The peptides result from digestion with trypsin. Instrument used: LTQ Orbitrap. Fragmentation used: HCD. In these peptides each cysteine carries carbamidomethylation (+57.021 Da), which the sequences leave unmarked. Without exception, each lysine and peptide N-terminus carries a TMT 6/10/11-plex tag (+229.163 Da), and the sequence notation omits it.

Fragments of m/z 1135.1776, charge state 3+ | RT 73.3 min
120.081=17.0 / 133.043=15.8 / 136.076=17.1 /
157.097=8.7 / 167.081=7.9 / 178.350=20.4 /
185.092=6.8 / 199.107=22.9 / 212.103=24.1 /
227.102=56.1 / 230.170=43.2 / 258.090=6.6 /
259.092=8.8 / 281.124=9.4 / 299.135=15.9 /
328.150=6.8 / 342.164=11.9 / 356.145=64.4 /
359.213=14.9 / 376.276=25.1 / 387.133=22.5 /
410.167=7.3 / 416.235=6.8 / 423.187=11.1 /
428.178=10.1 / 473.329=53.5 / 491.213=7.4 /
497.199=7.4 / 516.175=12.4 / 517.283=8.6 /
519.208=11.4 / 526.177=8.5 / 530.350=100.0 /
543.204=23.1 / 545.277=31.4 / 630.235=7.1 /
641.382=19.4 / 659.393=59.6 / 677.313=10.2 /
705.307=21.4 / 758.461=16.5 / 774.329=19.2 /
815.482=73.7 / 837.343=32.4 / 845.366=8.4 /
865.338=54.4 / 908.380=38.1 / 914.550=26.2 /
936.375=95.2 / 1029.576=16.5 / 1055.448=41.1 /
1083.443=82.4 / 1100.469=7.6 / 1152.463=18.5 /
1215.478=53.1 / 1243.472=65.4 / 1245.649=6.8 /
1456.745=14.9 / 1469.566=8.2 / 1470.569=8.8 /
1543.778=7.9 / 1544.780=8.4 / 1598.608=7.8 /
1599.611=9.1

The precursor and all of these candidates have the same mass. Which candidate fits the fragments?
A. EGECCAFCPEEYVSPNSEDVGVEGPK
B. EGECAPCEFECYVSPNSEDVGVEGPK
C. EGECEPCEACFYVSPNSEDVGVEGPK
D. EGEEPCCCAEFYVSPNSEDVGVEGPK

Option: A; peptide: EGECCAFCPEEYVSPNSEDVGVEGPK.

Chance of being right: 0.99
Fragment ions:
376.276 → y1+
473.329 → y2+
530.350 → y3+
659.393 → y4+
758.461 → y5+
815.482 → y6+
914.550 → y7+
1029.576 → y8+
1245.649 → y10+
1456.745 → y12+
1543.778 → y13+
359.213 → b1+
416.235 → b2+
545.277 → b3+
705.307 → b4+
865.338 → b5+
936.375 → b6+
1083.443 → b7+
1243.472 → b8+
1469.566 → b10+
1598.608 → b11+
641.382 → y4-H2O+
517.283 → a3+
677.313 → a4+
837.343 → a5+
908.380 → a6+
1055.448 → a7+
1215.478 → a8+
157.097 → VG internal
167.081 → SP-H2O internal
185.092 → SP internal
199.107 → PE-CO internal
212.103 → PN internal
227.102 → PE internal
258.090 → CP internal
259.092 → EE internal
281.124 → SPN-H2O internal
299.135 → SPN internal
356.145 → PEE internal
387.133 → CPE internal
428.178 → PNSE internal
516.175 → CPEE internal
519.208 → PEEY internal
543.204 → PNSED internal
120.081 → Imm-F
133.043 → Imm-C(cam)
136.076 → Imm-Y
230.170 → cleaved tag
1470.569 → b10+ isotope
1544.780 → y13+ isotope
1599.611 → b11+ isotope